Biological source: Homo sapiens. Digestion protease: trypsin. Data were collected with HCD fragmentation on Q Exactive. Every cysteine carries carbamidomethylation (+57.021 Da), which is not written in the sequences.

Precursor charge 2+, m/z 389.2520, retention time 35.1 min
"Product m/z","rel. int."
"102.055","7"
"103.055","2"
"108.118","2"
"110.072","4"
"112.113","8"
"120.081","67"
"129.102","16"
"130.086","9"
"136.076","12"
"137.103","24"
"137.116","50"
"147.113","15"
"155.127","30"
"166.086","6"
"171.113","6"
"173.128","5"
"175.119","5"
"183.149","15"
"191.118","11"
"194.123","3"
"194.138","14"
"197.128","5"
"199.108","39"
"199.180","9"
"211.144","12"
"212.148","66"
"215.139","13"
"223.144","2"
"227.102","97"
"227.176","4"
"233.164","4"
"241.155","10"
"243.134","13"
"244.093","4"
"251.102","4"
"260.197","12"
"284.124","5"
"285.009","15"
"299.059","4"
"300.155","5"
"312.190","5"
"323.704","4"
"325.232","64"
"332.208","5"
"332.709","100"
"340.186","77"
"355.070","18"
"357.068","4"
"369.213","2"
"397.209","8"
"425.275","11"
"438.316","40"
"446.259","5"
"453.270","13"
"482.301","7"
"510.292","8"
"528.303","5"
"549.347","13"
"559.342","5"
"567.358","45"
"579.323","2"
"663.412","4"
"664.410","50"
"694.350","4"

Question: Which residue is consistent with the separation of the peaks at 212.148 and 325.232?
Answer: The step is 113.084; leucine or isoleucine (L/I) has residue mass 113.084 and matches it.

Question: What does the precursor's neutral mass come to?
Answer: Subtract 1.00728 from the m/z and multiply the result by 2: 776.489 Da.

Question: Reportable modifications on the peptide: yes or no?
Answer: Yes. Mods: a heavy SILAC label on K7.

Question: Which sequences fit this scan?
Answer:
- LPEILGK[Label:13C(6)15N(2)]	0.99

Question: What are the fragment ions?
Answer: y6++ (332.71), int. PE (227.10), b3 (340.19), y2 (212.15), y3 (325.23), y1-H2O (137.12), y6 (664.41), y5 (567.36), y4 (438.32), int. PE-CO (199.11), y1 (155.13), a2 (183.15), y2-H2O (194.14), int. EI-CO (215.14), y5-H2O (549.35), int. EI (243.13), b4 (453.27), b2 (211.14), a4 (425.28), int. IL-CO (199.18), int. PEILG (510.29), imm E (102.06), int. LG (171.11), a3 (312.19), int. IL (227.18), y6-H2O++ (323.70)

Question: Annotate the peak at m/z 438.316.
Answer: The peak at m/z 438.316 is the ion y4, which here means the last 4 residues (ILGK), charge 1+.

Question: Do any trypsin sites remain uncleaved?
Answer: Count: 0.

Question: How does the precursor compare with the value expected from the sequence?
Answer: From the calculated m/z, 389.2516, an error of +0.9 ppm follows.

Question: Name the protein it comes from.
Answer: MSL complex subunit 3 (MSL3, Q8N5Y2), residues 463 to 469; number of other genes with the same peptide: 2.